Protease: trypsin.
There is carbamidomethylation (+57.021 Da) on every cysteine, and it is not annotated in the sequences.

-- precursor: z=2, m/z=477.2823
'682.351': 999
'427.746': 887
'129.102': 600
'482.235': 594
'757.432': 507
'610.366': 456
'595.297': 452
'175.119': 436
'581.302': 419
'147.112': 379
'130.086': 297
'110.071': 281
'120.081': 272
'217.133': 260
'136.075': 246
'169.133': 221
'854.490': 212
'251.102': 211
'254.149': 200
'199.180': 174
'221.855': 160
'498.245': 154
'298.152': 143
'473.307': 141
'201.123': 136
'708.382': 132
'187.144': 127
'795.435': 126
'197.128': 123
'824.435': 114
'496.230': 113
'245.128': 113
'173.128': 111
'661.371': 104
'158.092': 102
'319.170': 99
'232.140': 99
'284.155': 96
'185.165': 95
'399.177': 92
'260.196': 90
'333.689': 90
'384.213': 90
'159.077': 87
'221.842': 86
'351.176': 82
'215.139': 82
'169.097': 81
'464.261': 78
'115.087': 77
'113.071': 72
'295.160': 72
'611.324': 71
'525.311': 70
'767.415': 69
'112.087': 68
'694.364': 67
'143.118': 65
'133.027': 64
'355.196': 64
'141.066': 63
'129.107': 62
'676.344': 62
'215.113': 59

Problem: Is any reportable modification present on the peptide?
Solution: Modifications to report: none.

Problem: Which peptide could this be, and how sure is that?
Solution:
1) VPFHNVIK | 0.99

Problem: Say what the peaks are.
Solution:
ion	m/z
immonium H	110.071
immonium F	120.081
y1-H2O	129.102
y1-NH3	130.086
y1	147.112
a2	169.133
b2	197.128
y2	260.196
b5²⁺	298.152
internal HNV	351.176
internal FHN	399.177
y7²⁺	427.746
internal HNVI	464.261
y4	473.307
internal PFHN	496.230
internal FHNV	498.245
b5	595.297
y5	610.366
b6	694.364
internal PFHNVI	708.382
y6	757.432
y7	854.490

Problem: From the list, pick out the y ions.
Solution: y1, y2, y4, y5, y6 and y7.